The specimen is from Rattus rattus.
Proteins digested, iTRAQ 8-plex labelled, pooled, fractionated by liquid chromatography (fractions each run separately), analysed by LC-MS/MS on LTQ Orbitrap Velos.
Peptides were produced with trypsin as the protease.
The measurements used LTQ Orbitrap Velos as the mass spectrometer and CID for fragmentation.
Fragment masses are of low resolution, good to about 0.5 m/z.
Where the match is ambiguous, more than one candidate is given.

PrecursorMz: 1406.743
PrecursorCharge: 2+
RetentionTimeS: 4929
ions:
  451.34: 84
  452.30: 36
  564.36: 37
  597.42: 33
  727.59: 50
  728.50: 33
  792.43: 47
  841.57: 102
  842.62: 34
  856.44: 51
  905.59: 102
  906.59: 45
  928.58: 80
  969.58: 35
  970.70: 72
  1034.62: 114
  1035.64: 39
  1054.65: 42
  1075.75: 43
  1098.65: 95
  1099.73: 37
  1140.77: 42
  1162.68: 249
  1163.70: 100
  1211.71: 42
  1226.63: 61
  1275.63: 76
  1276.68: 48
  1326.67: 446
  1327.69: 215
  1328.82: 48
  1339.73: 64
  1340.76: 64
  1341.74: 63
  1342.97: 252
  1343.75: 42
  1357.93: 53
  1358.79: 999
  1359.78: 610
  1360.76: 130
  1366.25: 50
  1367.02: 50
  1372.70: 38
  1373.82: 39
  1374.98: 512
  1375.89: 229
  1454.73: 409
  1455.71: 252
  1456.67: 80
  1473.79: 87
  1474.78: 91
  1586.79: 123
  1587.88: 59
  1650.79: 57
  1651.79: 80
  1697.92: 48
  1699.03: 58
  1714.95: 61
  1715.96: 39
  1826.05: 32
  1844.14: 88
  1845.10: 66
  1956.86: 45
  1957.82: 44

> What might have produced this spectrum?
(+304.21)-M(+15.99)GM(+15.99)SIIEQLDPVSFSNYLK(+304.21) [99%]

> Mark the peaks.
451.34 [y1]; 452.30 [b1]; 564.36 [y2]; 727.59 [y3]; 841.57 [y4]; 842.62 [y4 isotope]; 856.44 [b5]; 928.58 [y5]; 969.58 [b6]; 1075.75 [y6]; 1098.65 [b7]; 1099.73 [b7 isotope]; 1162.68 [y7]; 1163.70 [y7 isotope]; 1226.63 [b8]; 1339.73 [b9]; 1340.76 [y9-H2O]; 1358.79 [y9]; 1359.78 [y9 isotope]; 1454.73 [b10]; 1455.71 [b10 isotope]; 1473.79 [y10]; 1474.78 [y10 isotope]; 1586.79 [y11]; 1587.88 [y11 isotope]; 1650.79 [b12]; 1697.92 [y12-NH3]; 1699.03 [y12-NH3 isotope]; 1714.95 [y12]; 1715.96 [y12 isotope]; 1826.05 [y13-H2O]; 1844.14 [y13]; 1845.10 [y13 isotope]

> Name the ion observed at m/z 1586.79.
m/z 1586.79 is labelled y11, which refers to the last 11 residues (LDPVSFSNYLK), charge 1+.

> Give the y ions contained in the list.
y1, y2, y3, y4, y5, y6, y7, y9, y10, y11, y12 and y13.

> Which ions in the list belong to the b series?
b1, b5, b6, b7, b8, b9, b10 and b12.